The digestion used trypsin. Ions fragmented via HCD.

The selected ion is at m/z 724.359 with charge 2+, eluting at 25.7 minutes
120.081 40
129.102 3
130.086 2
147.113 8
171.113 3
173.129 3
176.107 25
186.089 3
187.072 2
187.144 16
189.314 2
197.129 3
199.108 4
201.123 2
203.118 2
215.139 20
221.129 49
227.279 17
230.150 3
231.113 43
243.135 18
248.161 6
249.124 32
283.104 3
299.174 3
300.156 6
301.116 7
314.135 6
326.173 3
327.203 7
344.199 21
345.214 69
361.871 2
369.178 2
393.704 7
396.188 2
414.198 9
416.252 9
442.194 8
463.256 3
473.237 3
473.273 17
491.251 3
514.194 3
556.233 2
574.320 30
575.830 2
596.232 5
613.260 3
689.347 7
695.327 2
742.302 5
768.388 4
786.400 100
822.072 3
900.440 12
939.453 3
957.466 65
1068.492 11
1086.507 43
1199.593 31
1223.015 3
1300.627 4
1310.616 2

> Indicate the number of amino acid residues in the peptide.
A total of 14 residues.

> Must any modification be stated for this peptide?
No modifications to list.

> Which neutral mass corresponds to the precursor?
In daltons, 1446.703, from (m/z − 1.00728) × 2.

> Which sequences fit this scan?
FTLEGNPDTGAPTK
Probability correct: 99%

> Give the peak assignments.
y1	147.113
y2	248.161
y3	345.214
y4	416.252
y5	473.273
y6	574.320
y7	689.347
y8	786.400
y8^2+	393.704
y9	900.440
y10	957.466
y11	1086.507
y12	1199.593
b2	249.124
b4	491.251
y1-H2O	129.102
y1-NH3	130.086
y2-H2O	230.150
y3-H2O	327.203
y8-H2O	768.388
y10-H2O	939.453
y11-H2O	1068.492
b2-H2O	231.113
b3-H2O	344.199
b4-H2O	473.237
a2	221.129
a4	463.256
int PT-CO	171.113
int EG	187.072
int TL-CO	187.144
int TL-H2O	197.129
int PT	199.108
int TL	215.139
int LE	243.135
int EGN-H2O	283.104
int LEG	300.156
int EGN	301.116
int PDT	314.135
int LEGN	414.198
int PDTGA	442.194
immonium F	120.081

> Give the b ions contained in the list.
b2 and b4.

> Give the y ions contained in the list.
y1, y2, y3, y4, y5, y6, y7, y8, y9, y10, y11 and y12.